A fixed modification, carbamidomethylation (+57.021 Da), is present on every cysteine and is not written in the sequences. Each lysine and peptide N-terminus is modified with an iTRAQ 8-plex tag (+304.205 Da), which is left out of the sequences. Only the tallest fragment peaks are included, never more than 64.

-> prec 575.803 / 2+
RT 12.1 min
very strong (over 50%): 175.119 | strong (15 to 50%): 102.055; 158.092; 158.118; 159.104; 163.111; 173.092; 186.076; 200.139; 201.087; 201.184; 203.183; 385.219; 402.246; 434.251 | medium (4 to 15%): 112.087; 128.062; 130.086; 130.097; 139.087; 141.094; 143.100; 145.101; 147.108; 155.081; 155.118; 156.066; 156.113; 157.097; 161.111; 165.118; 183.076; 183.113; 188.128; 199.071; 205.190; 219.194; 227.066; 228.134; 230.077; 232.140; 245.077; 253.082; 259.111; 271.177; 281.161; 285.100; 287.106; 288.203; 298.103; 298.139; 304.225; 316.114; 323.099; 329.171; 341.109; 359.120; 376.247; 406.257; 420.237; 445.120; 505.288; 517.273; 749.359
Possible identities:
  EAEDNIR (80%)
  EAEDNLR (20%)
Leucine and isoleucine cannot be told apart here.
Fragment matches, taking the likeliest candidate: 102.06 immonium E, 112.09 immonium R-NH3, 158.09 y_1-NH3, 175.12 y_1, 271.18 y_2-NH3, 288.20 y_2, 298.10 AED-H2O internal, 316.11 AED internal, 341.11 EDN-H2O internal, 359.12 EDN internal, 385.22 y_3-NH3, 402.25 y_3, 406.26 a_1, 434.25 b_1, 505.29 b_2, 517.27 y_4, 749.36 b_4

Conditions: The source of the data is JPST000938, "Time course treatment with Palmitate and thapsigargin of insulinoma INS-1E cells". Biological source: Rattus rattus. Experimental condition: material: INS-1E insulinoma cells; strain: INS-1E. The digestion used trypsin. Recorded with HCD fragmentation (instrument: LTQ Orbitrap Velos).